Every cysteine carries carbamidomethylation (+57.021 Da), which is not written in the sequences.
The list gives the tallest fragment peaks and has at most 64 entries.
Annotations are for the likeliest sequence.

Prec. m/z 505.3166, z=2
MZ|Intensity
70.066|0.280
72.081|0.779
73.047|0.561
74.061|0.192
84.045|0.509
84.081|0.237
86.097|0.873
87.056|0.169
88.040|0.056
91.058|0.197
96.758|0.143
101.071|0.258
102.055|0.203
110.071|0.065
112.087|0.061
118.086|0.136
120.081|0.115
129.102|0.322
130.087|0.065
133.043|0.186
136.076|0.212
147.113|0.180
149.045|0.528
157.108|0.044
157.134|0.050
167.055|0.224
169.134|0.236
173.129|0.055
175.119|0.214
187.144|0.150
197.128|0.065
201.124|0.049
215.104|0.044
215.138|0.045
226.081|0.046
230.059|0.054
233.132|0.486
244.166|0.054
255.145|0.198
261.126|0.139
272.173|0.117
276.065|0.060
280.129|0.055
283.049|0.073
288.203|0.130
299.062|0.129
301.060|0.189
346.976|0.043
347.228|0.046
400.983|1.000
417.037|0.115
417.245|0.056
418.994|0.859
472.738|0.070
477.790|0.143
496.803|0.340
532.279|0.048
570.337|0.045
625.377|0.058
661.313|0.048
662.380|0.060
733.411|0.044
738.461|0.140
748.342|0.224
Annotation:
| m/z | ion |
|---|---|
| 175.119 | y1 |
| 272.173 | y2 |
| 570.337 | y5 |
| 625.377 | b6 |
| 738.461 | b7 |
| 157.108 | y1-H2O |
| 255.145 | y2-NH3 |
| 496.803 | precursor-NH3^2+ |
| 70.066 | imm(P) |
| 72.081 | imm(V) |
| 86.097 | imm(L/I) |
| 87.056 | imm(N) |
| 112.087 | imm(R-NH3) |
Top candidate: RLAVNAIPR
Conf.: 0.95
Molecular formula: C44H80N16O11
Theoretical neutral mass: 1008.6192 Da
Protein match: Transketolase (TRIADDRAFT_37809, B3S0U4)
Location: 589-597

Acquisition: The sample is from Trichoplax sp. H2. Sample conditions: material: whole animals. Peptides were generated by digestion with trypsin. Measured on Q Exactive (HCD).